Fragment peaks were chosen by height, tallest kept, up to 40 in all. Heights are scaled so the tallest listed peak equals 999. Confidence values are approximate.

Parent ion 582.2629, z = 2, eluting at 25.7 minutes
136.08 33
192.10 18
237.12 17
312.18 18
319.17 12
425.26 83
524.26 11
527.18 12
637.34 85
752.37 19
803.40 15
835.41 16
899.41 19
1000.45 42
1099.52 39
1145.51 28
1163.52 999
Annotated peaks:
imm Y	136.08
a2	237.12
y5^2	319.17
y3	425.26
b4	527.18
y5	637.34
y6	752.37
y7-CH4SO	835.41
y7	899.41
y8	1000.45
precursor	1163.52
ID: YTM(+15.99)DPDHRL, 0.99
Chemical formula: C49H74N14O17S
Theoretical neutral mass: 1162.5077 Da
Mass error: +3.0 ppm
Explained intensity: 91%
Bond coverage: 5 of 8
Protein's organism: Homo sapiens
Measured neutral mass: 1162.511 Da
Order not shown by the fragments: P5-D6, H7-L9

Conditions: The biological source of the sample is Homo sapiens. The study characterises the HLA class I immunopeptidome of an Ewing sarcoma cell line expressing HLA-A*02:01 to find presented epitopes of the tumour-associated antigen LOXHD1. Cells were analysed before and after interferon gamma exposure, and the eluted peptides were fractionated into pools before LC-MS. Conditions of this sample: run type: fraction series; strain: SK-N-MC expressing HLA-A*02:01; material: cells; health: Ewing sarcoma; treatment: untreated; extract: HLA class I peptides (bb7.2 immunoprecipitation); fraction: 5. Which protease was used? None; the peptides were measured undigested. The measurements were made on Orbitrap Fusion.